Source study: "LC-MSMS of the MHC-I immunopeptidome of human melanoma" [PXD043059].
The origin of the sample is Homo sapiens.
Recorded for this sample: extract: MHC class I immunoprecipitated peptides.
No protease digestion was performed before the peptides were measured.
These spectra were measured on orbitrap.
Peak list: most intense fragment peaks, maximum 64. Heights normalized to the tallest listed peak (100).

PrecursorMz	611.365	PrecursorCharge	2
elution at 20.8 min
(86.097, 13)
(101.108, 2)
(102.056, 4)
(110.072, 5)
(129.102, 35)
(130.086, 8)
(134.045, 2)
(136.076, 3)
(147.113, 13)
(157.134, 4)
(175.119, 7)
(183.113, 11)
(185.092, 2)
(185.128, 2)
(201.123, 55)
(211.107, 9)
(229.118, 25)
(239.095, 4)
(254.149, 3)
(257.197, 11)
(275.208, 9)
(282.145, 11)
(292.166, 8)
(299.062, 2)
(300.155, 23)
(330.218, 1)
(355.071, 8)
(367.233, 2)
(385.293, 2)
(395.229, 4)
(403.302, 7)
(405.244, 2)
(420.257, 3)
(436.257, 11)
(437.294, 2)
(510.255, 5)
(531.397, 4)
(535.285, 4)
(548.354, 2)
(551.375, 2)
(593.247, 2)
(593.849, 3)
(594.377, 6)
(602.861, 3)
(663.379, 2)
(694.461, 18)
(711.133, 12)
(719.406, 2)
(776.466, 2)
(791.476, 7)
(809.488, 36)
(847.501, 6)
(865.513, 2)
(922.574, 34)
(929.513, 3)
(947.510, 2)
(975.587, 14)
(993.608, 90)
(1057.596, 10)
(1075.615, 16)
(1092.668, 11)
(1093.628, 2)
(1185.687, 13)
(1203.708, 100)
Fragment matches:
  147.113 y1
  275.208 y2
  403.302 y3
  531.397 y4
  694.461 y5
  809.488 y6
  405.244 y6^2+
  922.574 y7
  993.608 y8
  1092.668 y9
  229.118 b2
  300.155 b3
  947.510 b8
  1075.615 b9
  129.102 y1-H2O
  130.086 y1-NH3
  257.197 y2-H2O
  385.293 y3-H2O
  791.476 y6-H2O
  211.107 b2-H2O
  282.145 b3-H2O
  395.229 b4-H2O
  510.255 b5-H2O
  929.513 b8-H2O
  1057.596 b9-H2O
  102.056 a1
  201.123 a2
  157.134 internal AL-CO
  185.128 internal AL
  292.166 internal YK
  420.257 internal YKK
  535.285 internal DYKK
  548.354 internal YKKK
  86.097 Imm-L/I
  101.108 Imm-K
  136.076 Imm-Y
Putative IDs:
* EVALDYKKKK (0.99)
PTMs: none
Chemical formula: C56H96N14O16
Calculated monoisotopic mass: 1220.7129 Da
Explained intensity: 68%
Bonds covered: 9 of 9
Protein match: Spectrin beta chain, non-erythrocytic 1 (SPTBN1, Q01082)
Position in protein: 2263-2272
Observed mass: 1220.715 Da